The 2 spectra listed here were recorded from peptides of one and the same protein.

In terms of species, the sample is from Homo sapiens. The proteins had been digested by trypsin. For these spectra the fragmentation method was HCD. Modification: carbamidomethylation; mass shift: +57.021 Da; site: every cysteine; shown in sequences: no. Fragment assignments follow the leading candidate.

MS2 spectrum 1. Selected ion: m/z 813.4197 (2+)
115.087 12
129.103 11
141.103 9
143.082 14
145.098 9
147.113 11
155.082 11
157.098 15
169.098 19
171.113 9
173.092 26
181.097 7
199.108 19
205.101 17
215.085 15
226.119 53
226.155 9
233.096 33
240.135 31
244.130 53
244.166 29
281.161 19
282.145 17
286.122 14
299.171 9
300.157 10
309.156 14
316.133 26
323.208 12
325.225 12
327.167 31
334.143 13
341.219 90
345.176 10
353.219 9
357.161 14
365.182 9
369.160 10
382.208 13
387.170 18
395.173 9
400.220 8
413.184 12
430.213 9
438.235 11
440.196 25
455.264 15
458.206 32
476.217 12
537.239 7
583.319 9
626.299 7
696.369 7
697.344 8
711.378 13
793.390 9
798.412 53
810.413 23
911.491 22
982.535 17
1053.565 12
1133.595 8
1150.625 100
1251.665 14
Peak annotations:
a2: 115.087
y1-H2O: 129.103
internal PA-CO: 141.103
b2: 143.082
internal AT-CO: 145.098
y1: 147.113
internal AT-H2O: 155.082
internal PA: 169.098
internal TP-CO: 171.113
internal AT: 173.092
internal TP-H2O: 181.097
internal TP: 199.108
internal TM-CO: 205.101
internal TM-H2O: 215.085
b3-H2O: 226.119
y2-H2O: 226.155
internal TM: 233.096
internal PAA: 240.135
b3: 244.130
y2: 244.166
internal NPP: 309.156
internal TMT-H2O: 316.133
y3-H2O: 323.208
internal TMT: 334.143
y3: 341.219
internal PAAI: 353.219
b4-H2O: 357.161
internal AISQ: 400.220
y4-NH3: 438.235
y4: 455.264
b5-H2O: 458.206
b5: 476.217
y5: 583.319
b7-H2O: 626.299
y6: 711.378
y7: 798.412
b9-H2O: 810.413
y8: 911.491
y9: 982.535
y10: 1053.565
y11-NH3: 1133.595
y11: 1150.625
y12: 1251.665
Possible sequences:
  AATMTPAAISQQNPPK 0.99

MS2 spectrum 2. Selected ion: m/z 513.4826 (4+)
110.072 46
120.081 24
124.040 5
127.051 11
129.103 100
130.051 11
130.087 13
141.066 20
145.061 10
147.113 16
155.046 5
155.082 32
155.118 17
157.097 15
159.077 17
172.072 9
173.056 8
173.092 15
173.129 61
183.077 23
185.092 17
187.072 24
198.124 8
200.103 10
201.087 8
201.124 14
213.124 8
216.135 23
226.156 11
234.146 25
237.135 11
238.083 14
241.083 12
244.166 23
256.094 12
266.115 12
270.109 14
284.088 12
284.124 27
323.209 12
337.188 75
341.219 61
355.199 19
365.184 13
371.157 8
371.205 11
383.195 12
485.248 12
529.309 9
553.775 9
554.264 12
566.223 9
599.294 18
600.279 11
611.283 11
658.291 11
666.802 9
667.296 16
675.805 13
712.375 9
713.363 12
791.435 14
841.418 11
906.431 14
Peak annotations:
Imm-H: 110.072
y1-H2O: 129.103
y1-NH3: 130.087
y1: 147.113
a2: 173.092
b2-H2O: 183.077
b2: 201.087
y2-H2O: 216.135
y2: 234.146
b3-H2O: 284.124
y3: 371.205
b4-H2O: 383.195
y4: 485.248
y10^2+: 553.775
b6-H2O: 554.264
y5: 599.294
y11^2+: 611.283
y12-H2O^2+: 666.802
y12-NH3^2+: 667.296
y12^2+: 675.805
y6: 712.375
y7: 841.418
Possible sequences:
  EATVNGEEN(deam)GAHEINNHSK 0.98

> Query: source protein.
F-box-like/WD repeat-containing protein TBL1Y (TBL1Y, Q9BQ87).

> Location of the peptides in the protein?
AATMTPAAISQQNPPK (121-136), EATVNGEENGAHEINNHSK (139-157).

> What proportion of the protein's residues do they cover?
35 of 522 residues; coverage 7%.